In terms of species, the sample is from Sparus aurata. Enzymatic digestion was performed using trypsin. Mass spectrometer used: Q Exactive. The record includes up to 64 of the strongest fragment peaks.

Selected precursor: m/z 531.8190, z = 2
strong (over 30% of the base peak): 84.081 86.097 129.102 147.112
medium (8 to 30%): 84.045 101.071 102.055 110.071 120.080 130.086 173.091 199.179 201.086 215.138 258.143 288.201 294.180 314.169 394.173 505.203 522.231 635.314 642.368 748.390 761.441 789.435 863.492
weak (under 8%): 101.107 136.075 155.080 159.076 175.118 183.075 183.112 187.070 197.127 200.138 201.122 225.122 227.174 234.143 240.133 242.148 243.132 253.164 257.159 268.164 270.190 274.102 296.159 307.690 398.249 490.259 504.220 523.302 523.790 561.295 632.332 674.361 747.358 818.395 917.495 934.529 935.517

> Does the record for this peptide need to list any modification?
Negative.

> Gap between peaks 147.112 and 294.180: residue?
The interval measures 147.068 and matches phenylalanine (F), residue mass 147.068.

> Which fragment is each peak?
147.112 y1; 294.180 y2; 268.164 y4++; 863.492 y7; 934.529 y8; 200.138 b2; 129.102 y1-H2O; 130.086 y1-NH3; 917.495 y8-NH3; 183.112 b2-NH3; 101.107 a1; 523.302 parent-NH3++; 84.045 immonium Q-NH3; 84.081 immonium K-NH3; 86.097 immonium L/I; 101.071 immonium Q; 120.080 immonium F

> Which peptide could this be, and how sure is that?
KATNLQLFK (prob. 0.99)
Likely also present: ELADAASDLR (2+, m/z 530.77): 175.118 y1; 243.132 b2; 288.201 y2; 314.169 b3; 490.259 y4; 561.295 y5; 632.332 y6; 747.358 y7; 818.395 y8